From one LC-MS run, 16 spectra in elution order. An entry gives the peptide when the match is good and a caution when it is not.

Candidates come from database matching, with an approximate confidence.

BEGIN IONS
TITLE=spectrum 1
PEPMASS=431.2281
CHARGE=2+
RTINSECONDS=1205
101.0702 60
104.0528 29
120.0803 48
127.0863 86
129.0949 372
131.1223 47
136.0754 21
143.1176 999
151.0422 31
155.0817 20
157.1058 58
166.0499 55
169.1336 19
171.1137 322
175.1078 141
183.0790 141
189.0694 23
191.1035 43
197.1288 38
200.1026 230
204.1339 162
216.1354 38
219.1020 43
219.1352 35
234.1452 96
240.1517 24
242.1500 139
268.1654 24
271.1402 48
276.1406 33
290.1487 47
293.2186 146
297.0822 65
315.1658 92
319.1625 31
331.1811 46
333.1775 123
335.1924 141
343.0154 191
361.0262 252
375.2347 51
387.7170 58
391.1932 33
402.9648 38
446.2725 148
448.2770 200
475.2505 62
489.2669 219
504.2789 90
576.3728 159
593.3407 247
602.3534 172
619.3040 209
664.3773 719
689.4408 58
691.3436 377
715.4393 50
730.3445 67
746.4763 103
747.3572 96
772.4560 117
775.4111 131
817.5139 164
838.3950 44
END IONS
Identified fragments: 101.0702 is immonium Q, 242.1500 is b2, 290.1487 is y2, 391.1932 is y3, 504.2789 is y4, 619.3040 is y5, 730.3445 is y6-NH3, 747.3572 is y6
Matches:
* LQDLTDR isolated at M+1 | 0.85
* something unlisted | 0.15

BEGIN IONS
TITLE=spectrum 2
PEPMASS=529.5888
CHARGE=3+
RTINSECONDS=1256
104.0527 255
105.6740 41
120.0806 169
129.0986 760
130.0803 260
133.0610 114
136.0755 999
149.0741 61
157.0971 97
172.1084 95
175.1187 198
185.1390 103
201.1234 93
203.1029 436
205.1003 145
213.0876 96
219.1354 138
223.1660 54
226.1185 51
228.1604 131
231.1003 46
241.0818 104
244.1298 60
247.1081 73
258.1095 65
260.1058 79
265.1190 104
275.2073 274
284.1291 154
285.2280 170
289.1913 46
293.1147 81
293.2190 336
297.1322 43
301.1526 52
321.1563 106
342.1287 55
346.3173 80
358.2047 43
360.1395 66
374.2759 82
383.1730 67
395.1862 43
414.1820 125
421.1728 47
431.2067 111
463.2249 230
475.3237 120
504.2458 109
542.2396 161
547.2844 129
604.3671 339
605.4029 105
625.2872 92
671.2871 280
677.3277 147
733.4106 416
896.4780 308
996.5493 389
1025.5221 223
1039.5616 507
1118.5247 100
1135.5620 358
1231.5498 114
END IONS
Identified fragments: 104.0527 is immonium M, 136.0755 is immonium Y, 172.1084 is a2, 201.1234 is int. TV, 258.1095 is int. QE, 260.1058 is int. MQ, 265.1190 is int. EY-CO, 275.2073 is y2, 284.1291 is b3-NH3, 293.1147 is int. EY, 301.1526 is b3, 342.1287 is int. EET-H2O, 358.2047 is y6-H2O++, 360.1395 is int. EET, 374.2759 is y3, 414.1820 is b4-H2O, 421.1728 is int. QEY, 475.3237 is y4, 542.2396 is b5-H2O, 604.3671 is y5, 671.2871 is b6-H2O, 733.4106 is y6, 896.4780 is y7, 1025.5221 is y8, 1135.5620 is y9-H2O
Matches:
* QATMQEYEETVKK isolated at M+2 | 0.90

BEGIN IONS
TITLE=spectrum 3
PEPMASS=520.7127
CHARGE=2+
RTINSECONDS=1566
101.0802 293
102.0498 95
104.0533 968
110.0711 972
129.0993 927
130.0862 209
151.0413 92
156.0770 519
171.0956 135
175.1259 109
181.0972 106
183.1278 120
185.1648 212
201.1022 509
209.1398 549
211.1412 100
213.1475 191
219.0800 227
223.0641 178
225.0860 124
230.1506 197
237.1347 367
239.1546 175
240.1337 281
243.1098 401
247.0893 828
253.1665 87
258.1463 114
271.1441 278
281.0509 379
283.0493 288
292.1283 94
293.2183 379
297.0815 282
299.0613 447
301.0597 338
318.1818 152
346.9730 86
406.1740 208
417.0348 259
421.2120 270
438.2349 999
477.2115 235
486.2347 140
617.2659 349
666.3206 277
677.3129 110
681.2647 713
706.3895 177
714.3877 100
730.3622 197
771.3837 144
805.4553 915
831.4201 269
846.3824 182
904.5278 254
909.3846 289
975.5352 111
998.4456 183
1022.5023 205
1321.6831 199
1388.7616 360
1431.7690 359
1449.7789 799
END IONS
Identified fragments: 104.0533 is immonium M, 110.0711 is immonium H, 156.0770 is y1, 219.0800 is a2, 243.1098 is y2, 406.1740 is y3, 477.2115 is y4, 617.2659 is y6-CH4SO, 681.2647 is y6, 909.3846 is y8
Matches:
* MDIGM(ox)AYSH | 0.90

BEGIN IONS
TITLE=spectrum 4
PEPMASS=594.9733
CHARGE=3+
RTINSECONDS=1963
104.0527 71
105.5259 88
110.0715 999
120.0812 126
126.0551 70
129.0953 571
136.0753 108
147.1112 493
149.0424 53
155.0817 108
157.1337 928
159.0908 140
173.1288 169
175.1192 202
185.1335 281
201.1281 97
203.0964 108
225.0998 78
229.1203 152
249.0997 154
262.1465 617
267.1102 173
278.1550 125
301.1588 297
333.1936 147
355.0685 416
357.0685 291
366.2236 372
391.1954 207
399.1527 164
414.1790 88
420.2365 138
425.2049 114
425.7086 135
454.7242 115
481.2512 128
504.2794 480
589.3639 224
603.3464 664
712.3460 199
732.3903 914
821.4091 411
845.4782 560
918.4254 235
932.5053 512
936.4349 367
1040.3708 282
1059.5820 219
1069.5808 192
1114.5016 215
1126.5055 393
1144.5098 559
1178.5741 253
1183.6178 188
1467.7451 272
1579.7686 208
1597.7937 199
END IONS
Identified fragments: 110.0715 is immonium H, 120.0812 is immonium F, 157.1337 is a2, 175.1192 is y1, 225.0998 is int. HS, 229.1203 is int. EV, 249.0997 is int. EH-H2O, 262.1465 is y2, 267.1102 is int. EH, 391.1954 is y3, 414.1790 is int. EHF, 425.2049 is b7++, 425.7086 is b7++ isotope, 504.2794 is y4, 603.3464 is y5, 712.3460 is b6, 732.3903 is y6, 845.4782 is y7, 918.4254 is b8-H2O, 932.5053 is y8, 936.4349 is b8, 1069.5808 is y9, 1178.5741 is b10, 1183.6178 is y10, 1467.7451 is y12, 1579.7686 is y13-NH3
Matches:
* AIEHFNHSLEVIESR isolated at M+2 | 0.99

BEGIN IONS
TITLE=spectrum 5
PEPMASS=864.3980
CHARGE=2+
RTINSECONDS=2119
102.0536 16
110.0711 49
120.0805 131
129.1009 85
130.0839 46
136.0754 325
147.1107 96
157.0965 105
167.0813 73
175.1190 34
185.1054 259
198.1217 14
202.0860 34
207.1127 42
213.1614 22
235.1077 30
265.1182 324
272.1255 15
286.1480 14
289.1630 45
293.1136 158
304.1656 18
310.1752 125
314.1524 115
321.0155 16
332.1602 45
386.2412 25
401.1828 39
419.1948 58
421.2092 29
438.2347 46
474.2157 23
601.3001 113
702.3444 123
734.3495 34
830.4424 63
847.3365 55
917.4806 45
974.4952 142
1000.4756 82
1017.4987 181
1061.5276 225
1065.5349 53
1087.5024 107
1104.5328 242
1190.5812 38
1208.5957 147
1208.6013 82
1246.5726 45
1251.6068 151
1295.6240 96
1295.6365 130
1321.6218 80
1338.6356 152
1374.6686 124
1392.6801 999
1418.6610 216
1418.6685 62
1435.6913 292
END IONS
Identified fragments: nothing assigned
Matches: unidentified

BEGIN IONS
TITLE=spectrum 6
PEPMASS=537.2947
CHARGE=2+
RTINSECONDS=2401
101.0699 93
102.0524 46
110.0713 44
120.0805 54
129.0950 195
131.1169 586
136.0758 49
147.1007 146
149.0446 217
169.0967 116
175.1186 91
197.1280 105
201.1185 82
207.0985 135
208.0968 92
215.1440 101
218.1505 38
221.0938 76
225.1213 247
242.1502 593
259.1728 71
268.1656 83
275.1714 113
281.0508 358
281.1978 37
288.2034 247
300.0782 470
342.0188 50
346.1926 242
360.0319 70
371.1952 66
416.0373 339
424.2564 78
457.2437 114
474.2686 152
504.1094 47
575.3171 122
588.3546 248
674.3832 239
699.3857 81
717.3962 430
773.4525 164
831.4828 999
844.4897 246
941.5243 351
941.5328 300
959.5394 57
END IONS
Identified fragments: 175.1186 is y1, 288.2034 is y2, 457.2437 is y4-NH3, 474.2686 is y4, 575.3171 is y5, 674.3832 is y6, 773.4525 is y7, 844.4897 is y8, 941.5328 is y9
Matches:
* MPAVVTADLR isolated at M+1 | 0.99

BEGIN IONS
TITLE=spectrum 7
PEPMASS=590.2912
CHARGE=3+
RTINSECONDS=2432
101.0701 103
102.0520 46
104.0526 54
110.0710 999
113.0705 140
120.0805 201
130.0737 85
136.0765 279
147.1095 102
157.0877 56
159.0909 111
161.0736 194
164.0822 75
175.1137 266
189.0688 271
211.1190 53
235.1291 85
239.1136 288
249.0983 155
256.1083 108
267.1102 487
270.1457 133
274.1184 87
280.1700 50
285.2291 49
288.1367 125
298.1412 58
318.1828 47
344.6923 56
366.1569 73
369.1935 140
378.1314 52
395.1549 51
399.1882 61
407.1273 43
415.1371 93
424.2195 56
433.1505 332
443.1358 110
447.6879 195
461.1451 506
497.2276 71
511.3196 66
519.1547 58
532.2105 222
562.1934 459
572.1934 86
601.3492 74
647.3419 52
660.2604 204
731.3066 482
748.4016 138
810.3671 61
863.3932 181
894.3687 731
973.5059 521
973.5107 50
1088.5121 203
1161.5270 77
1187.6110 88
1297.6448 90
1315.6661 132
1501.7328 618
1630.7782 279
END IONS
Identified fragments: 101.0701 is immonium Q, 110.0710 is immonium H, 159.0909 is immonium W, 239.1136 is a2, 249.0983 is b2-H2O, 267.1102 is b2, 280.1700 is y4++, 344.6923 is y5++, 973.5059 is y8, 1297.6448 is y11-NH3
Matches:
* HEWQVNGLDEIRDR isolated at M+2 | 0.40
* HEWQVN(deam)GLDEIRDR isolated at M+1 | 0.15
* something unlisted | 0.45
The extra dalton could be deamidation or an isotope peak.

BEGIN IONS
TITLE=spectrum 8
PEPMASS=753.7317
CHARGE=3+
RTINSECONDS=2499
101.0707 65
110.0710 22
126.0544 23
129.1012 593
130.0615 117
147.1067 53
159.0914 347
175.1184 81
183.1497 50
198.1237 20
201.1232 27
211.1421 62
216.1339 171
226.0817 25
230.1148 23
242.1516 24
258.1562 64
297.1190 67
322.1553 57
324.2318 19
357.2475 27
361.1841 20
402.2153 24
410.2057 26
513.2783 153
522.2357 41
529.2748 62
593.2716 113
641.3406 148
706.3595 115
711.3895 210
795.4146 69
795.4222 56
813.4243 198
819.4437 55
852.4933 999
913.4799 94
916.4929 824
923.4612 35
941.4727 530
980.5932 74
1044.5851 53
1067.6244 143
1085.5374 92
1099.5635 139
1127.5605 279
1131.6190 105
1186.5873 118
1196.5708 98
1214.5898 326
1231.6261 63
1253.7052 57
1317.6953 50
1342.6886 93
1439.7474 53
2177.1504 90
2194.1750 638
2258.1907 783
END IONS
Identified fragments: 101.0707 is immonium Q, 159.0914 is immonium W, 175.1184 is y1, 183.1497 is int. PL-CO, 198.1237 is int. SK-H2O, 211.1421 is int. PL, 216.1339 is int. SK, 230.1148 is int. TQ, 242.1516 is int. LQ, 258.1562 is y2-CH4SO, 322.1553 is y2, 402.2153 is int. WSK, 513.2783 is b4, 522.2357 is y4, 529.2748 is y5-CH4SO, 593.2716 is y5, 641.3406 is b6, 706.3595 is y6, 795.4146 is b8-H2O, 813.4243 is b8, 819.4437 is y7, 852.4933 is y8-CH4SO, 913.4799 is a9, 916.4929 is y8, 923.4612 is b9-H2O, 941.4727 is b9, 980.5932 is y9-CH4SO, 1044.5851 is y9, 1067.6244 is y10-CH4SO, 1099.5635 is a10, 1127.5605 is b10, 1131.6190 is y10, 1196.5708 is b11-H2O, 1214.5898 is b11, 1253.7052 is y11-CH4SO, 1317.6953 is y11, 1342.6886 is b12, 1439.7474 is b13
Matches:
* RLQDGAATQWSKPLLAAEM(ox)R isolated at M+1 | 0.99

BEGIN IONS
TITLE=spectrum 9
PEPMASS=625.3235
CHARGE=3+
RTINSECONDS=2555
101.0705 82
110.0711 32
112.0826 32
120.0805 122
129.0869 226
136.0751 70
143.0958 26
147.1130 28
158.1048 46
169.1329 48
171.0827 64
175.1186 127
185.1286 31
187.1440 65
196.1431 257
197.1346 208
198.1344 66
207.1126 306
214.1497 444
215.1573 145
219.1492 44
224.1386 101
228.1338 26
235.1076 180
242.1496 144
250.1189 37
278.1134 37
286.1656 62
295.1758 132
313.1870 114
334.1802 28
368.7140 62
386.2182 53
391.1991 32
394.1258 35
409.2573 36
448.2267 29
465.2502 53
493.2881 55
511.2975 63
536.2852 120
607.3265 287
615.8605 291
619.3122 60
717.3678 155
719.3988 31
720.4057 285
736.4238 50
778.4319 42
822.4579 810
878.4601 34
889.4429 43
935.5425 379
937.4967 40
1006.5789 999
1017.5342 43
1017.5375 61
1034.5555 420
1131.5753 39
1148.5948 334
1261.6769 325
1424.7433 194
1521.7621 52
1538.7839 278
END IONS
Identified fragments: 120.0805 is immonium F, 136.0751 is immonium Y, 175.1186 is y1, 207.1126 is a2, 235.1076 is b2, 334.1802 is b3, 368.7140 is y7++, 386.2182 is y4, 391.1991 is int. NYL, 448.2267 is b4, 719.3988 is y7-NH3, 720.4057 is y7-NH3 isotope, 736.4238 is y7, 937.4967 is y9, 1017.5342 is y10-NH3, 1034.5555 is y10, 1131.5753 is y11-NH3, 1148.5948 is y11, 1261.6769 is y12, 1424.7433 is y13, 1521.7621 is y14-NH3, 1538.7839 is y14
Matches:
* SFVNYLNPSNPPRPGGR isolated at M+2 | 0.99

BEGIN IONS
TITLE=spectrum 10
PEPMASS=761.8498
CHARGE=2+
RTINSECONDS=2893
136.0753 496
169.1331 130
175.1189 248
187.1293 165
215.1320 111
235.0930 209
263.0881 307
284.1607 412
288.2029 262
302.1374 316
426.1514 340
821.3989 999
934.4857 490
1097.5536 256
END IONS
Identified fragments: 136.0753 is immonium Y, 235.0930 is a2, 263.0881 is b2, 426.1514 is b3, 821.3989 is y9, 934.4857 is y10, 1097.5536 is y11
Matches:
* LC(mmts)YYIGATSDAATK | 0.90

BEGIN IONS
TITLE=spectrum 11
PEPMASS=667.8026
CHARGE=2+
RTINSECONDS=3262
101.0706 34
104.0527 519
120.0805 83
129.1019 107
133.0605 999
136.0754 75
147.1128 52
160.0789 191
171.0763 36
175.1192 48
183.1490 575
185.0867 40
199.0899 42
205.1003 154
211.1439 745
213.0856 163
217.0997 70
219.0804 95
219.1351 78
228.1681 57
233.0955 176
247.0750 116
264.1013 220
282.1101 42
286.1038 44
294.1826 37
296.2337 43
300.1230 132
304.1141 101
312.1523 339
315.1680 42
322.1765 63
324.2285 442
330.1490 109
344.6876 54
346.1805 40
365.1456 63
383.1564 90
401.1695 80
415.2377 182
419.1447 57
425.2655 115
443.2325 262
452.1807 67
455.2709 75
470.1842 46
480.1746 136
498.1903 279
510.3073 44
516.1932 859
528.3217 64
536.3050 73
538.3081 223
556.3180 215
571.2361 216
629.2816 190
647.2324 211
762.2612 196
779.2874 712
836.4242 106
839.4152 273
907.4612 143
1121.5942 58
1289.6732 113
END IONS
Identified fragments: 104.0527 is immonium M, 133.0605 is y1, 205.1003 is a2, 233.0955 is b2, 247.0750 is y2-NH3, 264.1013 is y2, 286.1038 is int. DST-H2O, 304.1141 is int. DST, 324.2285 is int. PIL, 330.1490 is b3, 401.1695 is int. PDST, 415.2377 is a4, 443.2325 is b4, 480.1746 is y4, 516.1932 is int. PDSTD, 528.3217 is a5, 536.3050 is int. PILPD, 538.3081 is b5-H2O, 556.3180 is b5, 647.2324 is int. PDSTDM, 762.2612 is y7-NH3, 779.2874 is y7
Matches:
* MTPILPDSTDMN | 0.99

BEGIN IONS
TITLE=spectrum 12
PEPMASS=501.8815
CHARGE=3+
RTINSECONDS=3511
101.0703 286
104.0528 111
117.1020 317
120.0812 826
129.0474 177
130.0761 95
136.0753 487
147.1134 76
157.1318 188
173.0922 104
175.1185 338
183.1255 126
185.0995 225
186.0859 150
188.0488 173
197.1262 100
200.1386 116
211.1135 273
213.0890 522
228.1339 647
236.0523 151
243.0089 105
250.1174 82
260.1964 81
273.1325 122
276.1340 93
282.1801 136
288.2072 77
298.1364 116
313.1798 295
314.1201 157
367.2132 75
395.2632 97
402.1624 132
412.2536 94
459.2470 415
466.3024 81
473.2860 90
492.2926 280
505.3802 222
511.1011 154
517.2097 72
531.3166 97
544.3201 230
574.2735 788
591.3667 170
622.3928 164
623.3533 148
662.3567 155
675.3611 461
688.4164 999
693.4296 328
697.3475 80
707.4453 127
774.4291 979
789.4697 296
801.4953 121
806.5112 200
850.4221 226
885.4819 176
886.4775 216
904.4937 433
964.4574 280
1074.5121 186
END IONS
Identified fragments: 101.0703 is immonium Q, 120.0812 is immonium F, 136.0753 is immonium Y, 175.1185 is y1, 236.0523 is a2, 459.2470 is y3, 574.2735 is y4, 850.4221 is y6, 964.4574 is y7, 1074.5121 is y8-H2O
Matches:
* NC(mmts)FQNYLDFHR isolated at M+1 | 0.95

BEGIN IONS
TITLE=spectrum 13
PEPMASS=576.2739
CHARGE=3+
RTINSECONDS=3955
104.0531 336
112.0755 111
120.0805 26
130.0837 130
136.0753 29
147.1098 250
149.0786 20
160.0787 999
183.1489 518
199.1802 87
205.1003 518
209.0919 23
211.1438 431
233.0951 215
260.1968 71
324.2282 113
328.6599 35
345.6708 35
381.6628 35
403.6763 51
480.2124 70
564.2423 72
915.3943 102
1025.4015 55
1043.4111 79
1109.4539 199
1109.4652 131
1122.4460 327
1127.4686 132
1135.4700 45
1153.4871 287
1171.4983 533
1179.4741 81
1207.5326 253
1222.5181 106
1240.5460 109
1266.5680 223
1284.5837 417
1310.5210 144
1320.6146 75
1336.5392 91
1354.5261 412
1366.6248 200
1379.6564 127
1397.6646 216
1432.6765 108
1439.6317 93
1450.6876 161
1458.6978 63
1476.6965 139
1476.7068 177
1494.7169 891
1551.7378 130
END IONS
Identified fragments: 104.0531 is immonium M, 130.0837 is y1-NH3, 183.1489 is int. PI-CO, 205.1003 is a2, 211.1438 is int. PI, 233.0951 is b2, 260.1968 is y2, 324.2282 is int. PIL, 480.2124 is y8++, 1109.4539 is b10, 1153.4871 is y10-H2O, 1171.4983 is y10, 1266.5680 is y11-H2O, 1284.5837 is y11, 1354.5261 is b12, 1379.6564 is y12-H2O, 1397.6646 is y12, 1476.7068 is y13-H2O, 1494.7169 is y13
Matches:
* MTPILPDSTDMNILK + a calcium ion in place of two protons (+37.947 Da) (site open) | 0.90

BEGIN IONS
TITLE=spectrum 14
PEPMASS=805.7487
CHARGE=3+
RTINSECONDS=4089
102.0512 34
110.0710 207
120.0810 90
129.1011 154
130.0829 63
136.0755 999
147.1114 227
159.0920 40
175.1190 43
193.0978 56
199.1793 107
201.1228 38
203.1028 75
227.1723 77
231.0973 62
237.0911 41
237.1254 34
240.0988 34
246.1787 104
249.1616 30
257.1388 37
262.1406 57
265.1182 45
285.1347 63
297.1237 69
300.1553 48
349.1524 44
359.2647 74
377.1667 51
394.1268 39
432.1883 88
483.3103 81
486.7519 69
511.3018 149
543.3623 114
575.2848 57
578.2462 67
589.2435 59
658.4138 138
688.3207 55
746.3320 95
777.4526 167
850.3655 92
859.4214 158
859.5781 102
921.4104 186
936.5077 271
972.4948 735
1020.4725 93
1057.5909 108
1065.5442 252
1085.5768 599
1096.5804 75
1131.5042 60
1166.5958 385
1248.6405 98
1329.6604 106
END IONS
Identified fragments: 110.0710 is immonium H, 120.0810 is immonium F, 129.1011 is y1-H2O, 136.0755 is immonium Y, 147.1114 is y1, 199.1793 is a2, 203.1028 is int. TE-CO, 227.1723 is b2, 231.0973 is int. TE, 237.1254 is int. YT-CO, 246.1787 is y2, 257.1388 is int. FH-CO, 265.1182 is int. YT, 285.1347 is int. FH, 300.1553 is int. DLA, 359.2647 is y3, 394.1268 is int. DYD, 483.3103 is a4, 486.7519 is b8++, 511.3018 is b4, 575.2848 is y10-NH3++, 658.4138 is y6, 936.5077 is y8, 972.4948 is b8, 1065.5442 is y9, 1085.5768 is b9, 1166.5958 is y10, 1248.6405 is b10, 1329.6604 is y11
Matches:
* IIFHPSYNLYTEDYDLALVK isolated at M+1 | 0.99

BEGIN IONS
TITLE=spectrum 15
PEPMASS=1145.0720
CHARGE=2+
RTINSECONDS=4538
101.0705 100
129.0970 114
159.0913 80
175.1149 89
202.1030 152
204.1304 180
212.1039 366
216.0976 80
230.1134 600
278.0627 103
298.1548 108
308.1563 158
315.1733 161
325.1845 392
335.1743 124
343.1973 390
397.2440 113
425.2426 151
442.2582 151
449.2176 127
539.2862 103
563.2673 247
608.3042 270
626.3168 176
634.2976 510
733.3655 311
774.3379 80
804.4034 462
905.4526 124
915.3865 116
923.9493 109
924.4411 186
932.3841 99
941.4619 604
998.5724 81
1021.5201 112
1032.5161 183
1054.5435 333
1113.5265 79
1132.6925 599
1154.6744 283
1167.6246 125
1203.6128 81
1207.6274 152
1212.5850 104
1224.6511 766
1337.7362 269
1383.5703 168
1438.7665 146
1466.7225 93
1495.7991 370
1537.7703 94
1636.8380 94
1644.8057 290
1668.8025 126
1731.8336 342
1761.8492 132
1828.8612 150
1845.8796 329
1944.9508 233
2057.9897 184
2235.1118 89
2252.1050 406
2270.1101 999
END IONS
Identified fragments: 101.0705 is a1, 212.1039 is b2-H2O, 230.1134 is b2, 325.1845 is b3-H2O, 335.1743 is y3, 343.1973 is b3, 425.2426 is b4-NH3, 449.2176 is y4, 539.2862 is b5-NH3, 626.3168 is b6-NH3, 634.2976 is y6, 733.3655 is y7, 804.4034 is y8, 924.4411 is y9-NH3, 941.4619 is y9, 1054.5435 is y10, 1167.6246 is y11, 1207.6274 is y12-NH3, 1224.6511 is y12, 1337.7362 is y13, 1466.7225 is b14-NH3, 1495.7991 is y15, 1644.8057 is y16, 1731.8336 is y17, 1828.8612 is y18-NH3, 1845.8796 is y18, 1944.9508 is y19
Matches:
* QTIVNSC(mmts)GTIGLLHAVANNMGK isolated at M+2 | 0.99

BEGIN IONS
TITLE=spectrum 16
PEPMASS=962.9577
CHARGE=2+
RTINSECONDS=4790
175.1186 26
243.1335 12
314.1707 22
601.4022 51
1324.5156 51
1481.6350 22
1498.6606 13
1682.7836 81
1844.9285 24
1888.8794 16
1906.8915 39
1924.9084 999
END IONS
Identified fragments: 175.1186 is y1, 243.1335 is b2, 314.1707 is b3, 601.4022 is y5, 1324.5156 is b11, 1481.6350 is y12-NH3, 1498.6606 is y12, 1682.7836 is y14, 1924.9084 is precursor
Matches:
* LEALPC(mmts)QQEEDLLSLR + a sodium ion in place of a proton (+21.982 Da) (site open) | 0.40
* something unlisted | 0.60

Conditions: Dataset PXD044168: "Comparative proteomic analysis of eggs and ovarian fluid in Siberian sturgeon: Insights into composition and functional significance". Sample species: Acipenser baerii. Comparative proteomic study of eggs and ovarian fluid collected from the same five hormonally stimulated Siberian sturgeon females in the spawning season. The aim was to characterise the protein composition of both materials and identify differentially abundant proteins and their functions. Proteins were subjected to digestion with trypsin. Recorded on Orbitrap Exploris 480.